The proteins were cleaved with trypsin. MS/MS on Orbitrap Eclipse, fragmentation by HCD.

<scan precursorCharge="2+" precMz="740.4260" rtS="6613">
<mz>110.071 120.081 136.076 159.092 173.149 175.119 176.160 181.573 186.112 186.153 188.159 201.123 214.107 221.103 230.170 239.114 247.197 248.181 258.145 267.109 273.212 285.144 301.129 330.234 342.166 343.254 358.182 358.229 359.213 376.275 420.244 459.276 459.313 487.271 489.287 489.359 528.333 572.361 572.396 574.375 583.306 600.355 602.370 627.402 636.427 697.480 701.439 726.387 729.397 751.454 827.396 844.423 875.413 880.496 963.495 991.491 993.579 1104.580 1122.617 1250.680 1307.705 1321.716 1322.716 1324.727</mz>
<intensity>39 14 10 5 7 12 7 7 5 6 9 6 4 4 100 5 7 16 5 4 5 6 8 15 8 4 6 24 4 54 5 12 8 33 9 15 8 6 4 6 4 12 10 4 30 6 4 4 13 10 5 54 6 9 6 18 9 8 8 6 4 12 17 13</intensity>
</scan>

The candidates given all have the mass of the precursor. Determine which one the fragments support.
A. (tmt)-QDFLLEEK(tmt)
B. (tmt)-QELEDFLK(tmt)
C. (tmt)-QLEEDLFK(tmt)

Answer: B
Matched b and y ions per candidate: 4 for A, 14 for B and 10 for C.

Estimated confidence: high
Explained peaks: 376.275: y1 | 489.359: y2 | 636.427: y3 | 751.454: y4 | 880.496: y5 | 993.579: y6 | 1122.617: y7 | 358.229: b1 | 487.271: b2 | 600.355: b3 | 729.397: b4 | 844.423: b5 | 991.491: b6 | 1104.580: b7 | 827.396: b5-NH3 | 330.234: a1 | 459.276: a2 | 572.361: a3 | 963.495: a6 | 120.081: immonium F | 230.170: cleaved tag